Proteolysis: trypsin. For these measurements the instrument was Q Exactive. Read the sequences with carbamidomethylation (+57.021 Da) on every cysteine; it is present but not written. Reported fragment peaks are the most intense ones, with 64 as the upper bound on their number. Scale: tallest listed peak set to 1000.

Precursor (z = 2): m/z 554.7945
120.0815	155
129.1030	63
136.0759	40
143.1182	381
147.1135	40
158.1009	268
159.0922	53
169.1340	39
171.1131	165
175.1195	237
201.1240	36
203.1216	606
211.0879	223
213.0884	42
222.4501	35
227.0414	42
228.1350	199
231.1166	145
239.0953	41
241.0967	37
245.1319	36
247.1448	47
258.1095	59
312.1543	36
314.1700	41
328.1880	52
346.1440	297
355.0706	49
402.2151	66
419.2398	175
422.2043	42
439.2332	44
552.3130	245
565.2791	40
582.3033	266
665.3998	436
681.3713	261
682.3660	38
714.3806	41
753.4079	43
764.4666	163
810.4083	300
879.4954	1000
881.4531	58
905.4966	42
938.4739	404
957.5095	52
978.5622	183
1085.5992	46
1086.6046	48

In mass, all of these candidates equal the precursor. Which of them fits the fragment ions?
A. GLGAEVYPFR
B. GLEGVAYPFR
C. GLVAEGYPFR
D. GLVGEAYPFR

Selected: A, GLGAEVYPFR. The counts of b and y ions that match are 9 for A, 5 for B, 5 for C and 5 for D.

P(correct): 0.99
Fragment annotation:
ion	m/z
imm(F)	120.0815
imm(Y)	136.0759
a2	143.1182
b2	171.1131
y1	175.1195
b3	228.1350
internal GAE	258.1095
y3-NH3	402.2151
y3	419.2398
y4-NH3	565.2791
y4	582.3033
y5	681.3713
y6	810.4083
y7	881.4531
y8	938.4739